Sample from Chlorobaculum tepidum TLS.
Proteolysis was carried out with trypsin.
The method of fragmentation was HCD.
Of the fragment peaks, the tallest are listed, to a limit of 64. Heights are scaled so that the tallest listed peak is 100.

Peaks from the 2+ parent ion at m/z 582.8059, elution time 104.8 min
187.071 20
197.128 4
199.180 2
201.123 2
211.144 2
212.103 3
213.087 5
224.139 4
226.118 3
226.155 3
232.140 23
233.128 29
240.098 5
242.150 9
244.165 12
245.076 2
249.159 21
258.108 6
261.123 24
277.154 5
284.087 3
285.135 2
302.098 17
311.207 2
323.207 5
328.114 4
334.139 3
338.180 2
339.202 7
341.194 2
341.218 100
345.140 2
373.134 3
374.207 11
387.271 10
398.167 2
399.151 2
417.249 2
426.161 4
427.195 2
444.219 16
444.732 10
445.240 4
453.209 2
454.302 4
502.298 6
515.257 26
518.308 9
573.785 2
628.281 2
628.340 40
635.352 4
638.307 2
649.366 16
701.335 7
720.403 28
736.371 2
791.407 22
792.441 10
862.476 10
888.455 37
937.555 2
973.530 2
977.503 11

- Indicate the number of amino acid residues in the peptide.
  Number of residues: 10.

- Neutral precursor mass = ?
  1163.597 Da. Working: subtract the proton mass 1.00728 from the m/z, then multiply by 2.

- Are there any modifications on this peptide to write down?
  The answer is no.

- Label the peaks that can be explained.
  - 628.340: y_6
- 888.455: y_8
- 515.257: y_5
- 232.140: y_2
- 791.407: y_7
- 249.159: a_2
- 444.219: y_4
- 374.207: b_3
- 444.732: y_8 2+
- 277.154: b_2
- 427.195: y_4-NH3

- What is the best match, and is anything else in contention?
    YLPYLAPDGR: 99%
Probable second peptide in the scan: GEDAAAFDLVR (2+, m/z 582.29): b_2 187.071, b_3 302.098, b_4 373.134, y_3 387.271, y_4 502.298, y_5 649.366, y_6 720.403, y_8 862.476, y_9 977.503